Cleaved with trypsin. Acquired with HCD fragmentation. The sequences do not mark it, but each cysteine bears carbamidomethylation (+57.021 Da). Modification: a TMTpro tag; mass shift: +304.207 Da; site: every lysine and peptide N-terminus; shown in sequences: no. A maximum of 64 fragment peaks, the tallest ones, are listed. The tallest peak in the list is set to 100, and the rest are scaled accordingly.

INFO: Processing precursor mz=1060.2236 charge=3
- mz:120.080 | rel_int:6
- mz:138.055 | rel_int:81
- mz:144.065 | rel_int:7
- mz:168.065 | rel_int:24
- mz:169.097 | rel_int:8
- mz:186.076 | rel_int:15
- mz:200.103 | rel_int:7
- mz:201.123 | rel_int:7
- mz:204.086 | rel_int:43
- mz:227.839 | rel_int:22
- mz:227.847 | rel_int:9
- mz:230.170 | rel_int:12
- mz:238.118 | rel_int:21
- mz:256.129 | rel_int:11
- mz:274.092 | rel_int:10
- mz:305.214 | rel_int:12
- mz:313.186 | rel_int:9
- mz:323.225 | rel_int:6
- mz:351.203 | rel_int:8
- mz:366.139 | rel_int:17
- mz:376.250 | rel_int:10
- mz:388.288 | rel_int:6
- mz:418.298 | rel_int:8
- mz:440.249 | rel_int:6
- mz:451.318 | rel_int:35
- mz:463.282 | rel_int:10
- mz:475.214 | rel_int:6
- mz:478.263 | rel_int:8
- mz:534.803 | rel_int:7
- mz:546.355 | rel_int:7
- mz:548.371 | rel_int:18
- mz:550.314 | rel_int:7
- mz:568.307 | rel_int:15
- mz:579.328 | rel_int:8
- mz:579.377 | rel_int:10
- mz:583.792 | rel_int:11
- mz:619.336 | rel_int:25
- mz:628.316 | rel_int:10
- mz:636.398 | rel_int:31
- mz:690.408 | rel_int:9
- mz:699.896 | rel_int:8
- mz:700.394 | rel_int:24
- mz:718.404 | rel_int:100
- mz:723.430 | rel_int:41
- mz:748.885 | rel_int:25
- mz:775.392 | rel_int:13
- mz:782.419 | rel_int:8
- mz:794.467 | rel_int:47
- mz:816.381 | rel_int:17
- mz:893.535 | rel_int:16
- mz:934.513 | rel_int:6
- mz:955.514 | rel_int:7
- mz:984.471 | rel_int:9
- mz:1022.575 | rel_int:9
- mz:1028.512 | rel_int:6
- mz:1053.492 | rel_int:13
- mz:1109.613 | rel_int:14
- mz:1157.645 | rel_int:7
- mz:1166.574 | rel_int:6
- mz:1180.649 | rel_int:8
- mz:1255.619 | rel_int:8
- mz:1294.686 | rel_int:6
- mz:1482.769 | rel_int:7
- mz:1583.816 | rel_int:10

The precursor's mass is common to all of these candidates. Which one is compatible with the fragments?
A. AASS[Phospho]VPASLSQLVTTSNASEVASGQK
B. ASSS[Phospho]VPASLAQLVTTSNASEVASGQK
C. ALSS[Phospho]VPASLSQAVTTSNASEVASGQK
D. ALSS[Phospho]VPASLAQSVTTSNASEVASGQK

B: ASSS[Phospho]VPASLAQLVTTSNASEVASGQK. The matched b and y ions number 14 for A, 18 for B, 13 for C and 13 for D.

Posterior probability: 95%
Fragment matches: 169.097 (internal PA), 200.103 (internal AQ), 201.123 (internal SL), 238.118 (internal PAS-H2O), 256.129 (internal PAS), 305.214 (intact tag), 313.186 (internal LAQ), 376.250 (b1), 440.249 (internal PASLA), 451.318 (y1), 463.282 (b2), 550.314 (b3), 568.307 (internal PASLAQ), 579.377 (y2), 619.336 (b4-H3PO4), 636.398 (y3), 718.404 (b5-H3PO4), 723.430 (y4), 794.467 (y5), 816.381 (b5), 893.535 (y6), 984.471 (b7), 1022.575 (y7), 1053.492 (b8-H2O), 1109.613 (y8), 1157.645 (b10-H3PO4), 1166.574 (b9-H2O), 1180.649 (y9), 1255.619 (b10), 1294.686 (y10), 1482.769 (y12), 1583.816 (y13)